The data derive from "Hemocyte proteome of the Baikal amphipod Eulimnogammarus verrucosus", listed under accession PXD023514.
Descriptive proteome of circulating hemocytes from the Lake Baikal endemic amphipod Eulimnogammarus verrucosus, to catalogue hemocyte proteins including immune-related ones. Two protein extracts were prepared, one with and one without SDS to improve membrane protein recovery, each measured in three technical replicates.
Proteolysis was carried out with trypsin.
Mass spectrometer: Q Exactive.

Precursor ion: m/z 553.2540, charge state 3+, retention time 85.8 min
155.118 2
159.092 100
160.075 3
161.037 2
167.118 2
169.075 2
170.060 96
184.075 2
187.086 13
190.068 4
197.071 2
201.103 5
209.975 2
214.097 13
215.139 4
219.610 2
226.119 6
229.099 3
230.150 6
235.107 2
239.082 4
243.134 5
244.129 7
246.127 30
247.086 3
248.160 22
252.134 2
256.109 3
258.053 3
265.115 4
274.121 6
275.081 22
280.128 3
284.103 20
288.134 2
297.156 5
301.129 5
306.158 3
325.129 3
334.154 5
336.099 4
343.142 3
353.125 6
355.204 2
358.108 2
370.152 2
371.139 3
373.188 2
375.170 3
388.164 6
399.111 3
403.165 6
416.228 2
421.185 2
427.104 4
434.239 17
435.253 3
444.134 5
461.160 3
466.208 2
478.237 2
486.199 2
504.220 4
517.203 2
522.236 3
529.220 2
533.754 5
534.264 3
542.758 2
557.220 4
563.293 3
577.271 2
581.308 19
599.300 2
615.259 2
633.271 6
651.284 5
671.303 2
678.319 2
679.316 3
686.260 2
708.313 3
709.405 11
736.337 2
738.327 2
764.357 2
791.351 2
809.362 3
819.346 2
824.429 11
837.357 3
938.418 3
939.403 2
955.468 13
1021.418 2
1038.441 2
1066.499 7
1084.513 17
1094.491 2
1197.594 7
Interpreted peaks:
- y2 +TK, 248.160
- y3 +W, 434.239
- y4 +F, 581.308
- y5 +K, 709.405
- y5²⁺, 355.204
- y6 +D, 824.429
- y7 +M, 955.468
- y7²⁺, 478.237
- y8 +E, 1084.513
- y8²⁺, 542.758
- y9 +I, 1197.594
- y9²⁺, 599.300
- y10²⁺ +C(cam), 679.316
- y11²⁺ +N, 736.337
- b2 +WN, 301.129
- b3 +C(cam), 461.160
- y2-H2O, 230.150
- y3-H2O, 416.228
- y4-H2O, 563.293
- y8-H2O, 1066.499
- y8-H2O²⁺, 533.754
- b2-NH3, 284.103
- b3-NH3, 444.134
- b4-NH3, 557.220
- b5-NH3, 686.260
- int(IE-CO), 215.139
- int(IE), 243.134
- int(DK), 244.129
- int(C(cam)I-CO), 246.127
- int(NC(cam)-CO), 247.086
- int(C(cam)I), 274.121
- int(NC(cam)), 275.081
- int(WT), 288.134
- int(FW-CO), 306.158
- int(FW), 334.154
- int(MDK), 375.170
- int(NC(cam)I), 388.164
- int(C(cam)IE), 403.165
- int(NC(cam)IE), 517.203
- int(MDKF), 522.236
- imm(W), 159.092
Top candidate: WNC(cam)IEMDKFWTK [99%]
Modified residues: carbamidomethylation on C3 | Bonds covered: 10 of 11 | Observed mass: 1656.740 Da